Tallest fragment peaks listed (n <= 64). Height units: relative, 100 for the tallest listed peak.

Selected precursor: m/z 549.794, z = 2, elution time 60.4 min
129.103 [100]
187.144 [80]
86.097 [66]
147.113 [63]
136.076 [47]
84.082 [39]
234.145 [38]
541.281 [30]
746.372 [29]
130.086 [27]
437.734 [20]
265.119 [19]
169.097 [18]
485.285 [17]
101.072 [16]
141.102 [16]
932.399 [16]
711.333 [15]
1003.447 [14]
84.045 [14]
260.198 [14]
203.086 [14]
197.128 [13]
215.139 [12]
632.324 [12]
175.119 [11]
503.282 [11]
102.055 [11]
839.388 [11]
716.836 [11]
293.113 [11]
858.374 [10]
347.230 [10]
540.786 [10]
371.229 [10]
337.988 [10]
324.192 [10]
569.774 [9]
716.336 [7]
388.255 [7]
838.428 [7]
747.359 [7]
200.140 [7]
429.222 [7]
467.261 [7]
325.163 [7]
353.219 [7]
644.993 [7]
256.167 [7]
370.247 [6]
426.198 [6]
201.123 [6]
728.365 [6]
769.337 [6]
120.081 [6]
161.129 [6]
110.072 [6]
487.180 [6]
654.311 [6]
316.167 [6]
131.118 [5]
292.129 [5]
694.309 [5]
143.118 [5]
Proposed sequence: (-17.03)-QIKNEDQLK (confidence 99%)
Formula: C47H79N13O17; Share of listed intensity explained: 54%; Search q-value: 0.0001; Species: Saccharomyces cerevisiae; Observed mass: 1097.573 Da
Peak identities: 147.113 y1, 260.198 y2, 388.255 y3, 503.282 y4, 632.324 y5, 746.372 y6, 437.734 y7²⁺, 353.219 b3, 467.261 b4, 711.333 b6, 839.388 b7, 129.103 y1-H2O, 130.086 y1-NH3, 370.247 y3-H2O, 371.229 y3-NH3, 728.365 y6-H2O, 429.222 y7-NH3²⁺, 694.309 b6-NH3, 84.045 a1, 197.128 a2, 540.786 precursor-H2O²⁺, 541.281 precursor-NH3²⁺, 487.180 int(NEDQ), 84.082 imm. K-NH3, 86.097 imm. L/I, 101.072 imm. Q, 102.055 imm. E

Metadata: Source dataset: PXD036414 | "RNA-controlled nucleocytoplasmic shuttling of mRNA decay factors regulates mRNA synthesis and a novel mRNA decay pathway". Sample origin: Saccharomyces cerevisiae. The sample: treatment: anti-FLAG pull-down (bait Xrn1-FLAG); extract: SDS-PAGE in-gel tryptic digest. Proteolytic enzyme: trypsin. Run on Q Exactive, fragmented with HCD.